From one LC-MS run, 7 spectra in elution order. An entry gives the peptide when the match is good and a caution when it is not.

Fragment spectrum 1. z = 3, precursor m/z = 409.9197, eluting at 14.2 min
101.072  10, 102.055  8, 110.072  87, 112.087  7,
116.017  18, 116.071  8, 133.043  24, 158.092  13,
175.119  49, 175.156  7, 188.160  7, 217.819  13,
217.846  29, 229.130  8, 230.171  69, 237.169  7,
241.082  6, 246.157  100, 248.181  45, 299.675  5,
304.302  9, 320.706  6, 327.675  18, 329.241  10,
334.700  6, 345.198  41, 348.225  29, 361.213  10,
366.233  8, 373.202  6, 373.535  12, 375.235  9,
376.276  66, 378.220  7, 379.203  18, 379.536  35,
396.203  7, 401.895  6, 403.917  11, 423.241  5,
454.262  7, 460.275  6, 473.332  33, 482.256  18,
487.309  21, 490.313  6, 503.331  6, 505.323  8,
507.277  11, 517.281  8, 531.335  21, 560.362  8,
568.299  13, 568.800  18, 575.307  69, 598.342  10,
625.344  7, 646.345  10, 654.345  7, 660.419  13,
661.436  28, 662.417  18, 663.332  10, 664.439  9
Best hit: unassigned

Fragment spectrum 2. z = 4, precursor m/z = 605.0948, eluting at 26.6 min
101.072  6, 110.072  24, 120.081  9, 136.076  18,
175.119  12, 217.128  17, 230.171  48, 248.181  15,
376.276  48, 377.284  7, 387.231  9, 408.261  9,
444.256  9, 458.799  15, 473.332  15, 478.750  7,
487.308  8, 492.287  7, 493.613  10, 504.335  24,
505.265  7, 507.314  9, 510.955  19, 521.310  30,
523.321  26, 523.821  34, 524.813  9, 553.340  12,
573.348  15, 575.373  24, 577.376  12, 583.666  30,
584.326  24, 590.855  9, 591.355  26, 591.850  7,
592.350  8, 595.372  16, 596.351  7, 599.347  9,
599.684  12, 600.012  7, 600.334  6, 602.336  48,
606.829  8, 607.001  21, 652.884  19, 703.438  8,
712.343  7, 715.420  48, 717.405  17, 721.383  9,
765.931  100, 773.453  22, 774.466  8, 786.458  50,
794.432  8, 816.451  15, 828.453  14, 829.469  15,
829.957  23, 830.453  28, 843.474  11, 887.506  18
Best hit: no peptide assigned

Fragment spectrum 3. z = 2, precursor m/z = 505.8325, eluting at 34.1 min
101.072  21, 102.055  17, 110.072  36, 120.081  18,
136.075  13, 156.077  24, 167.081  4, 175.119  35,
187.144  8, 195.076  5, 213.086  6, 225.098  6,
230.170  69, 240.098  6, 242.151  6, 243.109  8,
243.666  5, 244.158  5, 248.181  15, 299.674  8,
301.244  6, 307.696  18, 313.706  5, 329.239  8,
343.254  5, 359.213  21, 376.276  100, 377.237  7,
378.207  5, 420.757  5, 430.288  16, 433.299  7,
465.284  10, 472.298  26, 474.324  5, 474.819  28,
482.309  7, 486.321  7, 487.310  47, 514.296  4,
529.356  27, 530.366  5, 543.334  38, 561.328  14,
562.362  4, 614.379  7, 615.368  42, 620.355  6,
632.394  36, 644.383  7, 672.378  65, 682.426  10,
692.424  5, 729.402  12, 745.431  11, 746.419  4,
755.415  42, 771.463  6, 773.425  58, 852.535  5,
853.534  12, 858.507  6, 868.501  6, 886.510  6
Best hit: not identified

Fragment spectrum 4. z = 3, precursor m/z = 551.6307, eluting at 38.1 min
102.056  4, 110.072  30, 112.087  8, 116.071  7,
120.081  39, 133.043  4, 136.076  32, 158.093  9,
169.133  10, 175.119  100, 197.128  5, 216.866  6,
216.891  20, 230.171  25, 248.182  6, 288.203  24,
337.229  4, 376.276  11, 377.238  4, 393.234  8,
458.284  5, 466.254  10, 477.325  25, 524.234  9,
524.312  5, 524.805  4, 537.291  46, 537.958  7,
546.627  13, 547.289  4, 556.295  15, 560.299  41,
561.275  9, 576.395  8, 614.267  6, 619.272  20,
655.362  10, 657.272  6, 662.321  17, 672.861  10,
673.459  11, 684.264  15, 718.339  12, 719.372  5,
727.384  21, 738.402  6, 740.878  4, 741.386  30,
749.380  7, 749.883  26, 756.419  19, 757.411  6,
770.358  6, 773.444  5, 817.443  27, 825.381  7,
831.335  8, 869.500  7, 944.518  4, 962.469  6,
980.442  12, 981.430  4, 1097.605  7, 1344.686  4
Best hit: [TMT6plex]-NC[Carbamidomethyl]DVFDPVTK[TMT6plex] [80%] or anything else [20%]
Explained peaks:
* 120.081 = imm F
* 133.043 = imm C(cam)
* 230.171 = cleaved tag
* 337.229 = y4²⁺
* 376.276 = y1
* 477.325 = y2
* 576.395 = y3
* 619.272 = b3
* 718.339 = b4
* 980.442 = b6

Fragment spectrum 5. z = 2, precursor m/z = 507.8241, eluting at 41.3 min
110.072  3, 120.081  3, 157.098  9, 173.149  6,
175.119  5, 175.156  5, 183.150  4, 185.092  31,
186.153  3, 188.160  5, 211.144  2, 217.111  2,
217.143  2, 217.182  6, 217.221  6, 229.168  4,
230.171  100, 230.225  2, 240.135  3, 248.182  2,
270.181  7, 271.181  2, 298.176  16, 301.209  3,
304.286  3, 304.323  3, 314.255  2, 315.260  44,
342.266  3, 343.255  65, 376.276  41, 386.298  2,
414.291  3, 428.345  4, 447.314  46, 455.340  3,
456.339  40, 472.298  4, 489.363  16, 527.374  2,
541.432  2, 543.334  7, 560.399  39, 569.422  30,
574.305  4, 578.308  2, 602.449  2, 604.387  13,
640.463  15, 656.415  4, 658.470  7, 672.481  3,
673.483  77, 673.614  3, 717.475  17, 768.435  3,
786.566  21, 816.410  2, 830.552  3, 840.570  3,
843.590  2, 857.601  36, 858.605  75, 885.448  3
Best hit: [Acetyl]-AALLVEK[TMT6plex] [35%] or [Acetyl]-AAILVEK[TMT6plex] [15%] or anything else [50%]
These differ only by I and L, which have the same mass.
Explained peaks (best match):
* 157.098 = a2
* 185.092 = b2
* 230.171 = cleaved tag
* 270.181 = a3
* 298.176 = b3
* 376.276 = y1
* 604.387 = y3
* 717.475 = y4
* 830.552 = y5

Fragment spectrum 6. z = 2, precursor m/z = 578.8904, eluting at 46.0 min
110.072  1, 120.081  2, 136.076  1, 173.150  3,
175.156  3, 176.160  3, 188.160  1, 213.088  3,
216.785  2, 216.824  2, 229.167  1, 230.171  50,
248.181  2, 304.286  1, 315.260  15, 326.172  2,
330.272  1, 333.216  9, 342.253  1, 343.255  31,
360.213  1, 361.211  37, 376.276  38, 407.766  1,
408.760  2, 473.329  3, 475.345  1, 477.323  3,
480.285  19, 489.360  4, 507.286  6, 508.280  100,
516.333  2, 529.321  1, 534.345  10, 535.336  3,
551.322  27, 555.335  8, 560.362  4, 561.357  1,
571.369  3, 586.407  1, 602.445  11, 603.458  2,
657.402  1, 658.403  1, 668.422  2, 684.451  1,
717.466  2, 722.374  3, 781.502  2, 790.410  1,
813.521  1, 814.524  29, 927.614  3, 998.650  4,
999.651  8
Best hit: not identified

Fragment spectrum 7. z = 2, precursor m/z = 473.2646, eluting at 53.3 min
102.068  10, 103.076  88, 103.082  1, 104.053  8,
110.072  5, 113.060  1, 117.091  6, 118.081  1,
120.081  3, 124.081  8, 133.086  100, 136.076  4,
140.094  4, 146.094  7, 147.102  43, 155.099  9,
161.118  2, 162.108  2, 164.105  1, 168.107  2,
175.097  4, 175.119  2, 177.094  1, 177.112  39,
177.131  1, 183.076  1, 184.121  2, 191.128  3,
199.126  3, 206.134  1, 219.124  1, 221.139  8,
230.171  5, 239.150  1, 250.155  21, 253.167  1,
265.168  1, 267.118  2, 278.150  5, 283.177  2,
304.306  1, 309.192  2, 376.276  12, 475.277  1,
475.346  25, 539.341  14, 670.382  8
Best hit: unidentified

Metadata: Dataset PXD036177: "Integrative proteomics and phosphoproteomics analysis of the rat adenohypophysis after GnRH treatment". Species of origin: Rattus norvegicus. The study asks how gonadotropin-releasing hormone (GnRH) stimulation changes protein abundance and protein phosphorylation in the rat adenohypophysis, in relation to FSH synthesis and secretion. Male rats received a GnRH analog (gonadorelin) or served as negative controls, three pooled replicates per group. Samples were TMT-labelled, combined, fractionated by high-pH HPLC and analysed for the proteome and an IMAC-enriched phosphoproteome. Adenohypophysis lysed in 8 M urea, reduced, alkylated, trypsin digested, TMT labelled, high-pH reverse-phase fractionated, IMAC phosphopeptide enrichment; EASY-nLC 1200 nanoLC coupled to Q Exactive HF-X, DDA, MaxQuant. Recorded for this sample: material: adenohypophysis; multiplexed conditions: negative control and GnRH (gonadorelin) treated. The digestion used trypsin. Fragmentation | HCD.